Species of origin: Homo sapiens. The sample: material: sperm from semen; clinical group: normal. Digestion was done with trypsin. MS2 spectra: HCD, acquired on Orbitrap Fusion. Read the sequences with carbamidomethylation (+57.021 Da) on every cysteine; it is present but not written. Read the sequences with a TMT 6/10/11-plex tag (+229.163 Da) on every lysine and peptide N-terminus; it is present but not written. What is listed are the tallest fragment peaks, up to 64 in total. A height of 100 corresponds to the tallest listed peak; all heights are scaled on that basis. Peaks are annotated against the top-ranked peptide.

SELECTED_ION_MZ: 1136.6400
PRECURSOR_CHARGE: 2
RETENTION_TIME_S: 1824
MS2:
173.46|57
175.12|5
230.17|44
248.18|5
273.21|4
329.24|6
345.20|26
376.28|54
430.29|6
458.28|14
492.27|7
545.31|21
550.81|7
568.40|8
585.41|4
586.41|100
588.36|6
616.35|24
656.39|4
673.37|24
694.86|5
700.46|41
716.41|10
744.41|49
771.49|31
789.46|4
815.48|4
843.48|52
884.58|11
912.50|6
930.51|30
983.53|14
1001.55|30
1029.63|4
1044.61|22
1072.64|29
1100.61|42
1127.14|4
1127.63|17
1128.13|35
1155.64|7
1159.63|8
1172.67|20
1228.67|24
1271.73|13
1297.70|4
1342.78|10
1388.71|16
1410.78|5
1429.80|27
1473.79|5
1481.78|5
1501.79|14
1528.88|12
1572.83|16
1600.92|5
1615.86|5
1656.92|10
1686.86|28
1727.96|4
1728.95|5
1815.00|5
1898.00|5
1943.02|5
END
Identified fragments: 586.41: y3, 376.28: y1, 843.48: b7, 744.41: b6, 230.17: tag ion, 1100.61: b10, 700.46: y4, 1128.13: precursor-NH3^2+, 771.49: y5, 1001.55: b9, 930.51: b8, 1686.86: b15, 1429.80: y11, 345.20: b1, 616.35: b4, 673.37: b5, 1228.67: b11, 1044.61: y7, 545.31: b3, 1172.67: y8, 1127.63: precursor-H2O^2+, 1388.71: b12, 1572.83: b14, 1501.79: b13, 458.28: b2, 983.53: b9-H2O, 1271.73: y9, 1528.88: y12, 884.58: y6, 716.41: a6, 1656.92: y14, 1342.78: y10, 568.40: y3-H2O, 1155.64: y8-NH3, 588.36: a4, 430.29: a2, 912.50: b8-H2O, 1473.79: a13, 1815.00: y16, 815.48: a7, 1727.96: y15
Candidate: DLSAGAVSAVQCIANPIK, probability 99%
Modifications: only the fixed ones
Elemental formula: C93[13C]8H172N24[15N]2O30S
Theoretical neutral mass: 2271.2662 Da
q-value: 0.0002
Neutral mass: 2271.265 Da
Order taken from the database: P16-I17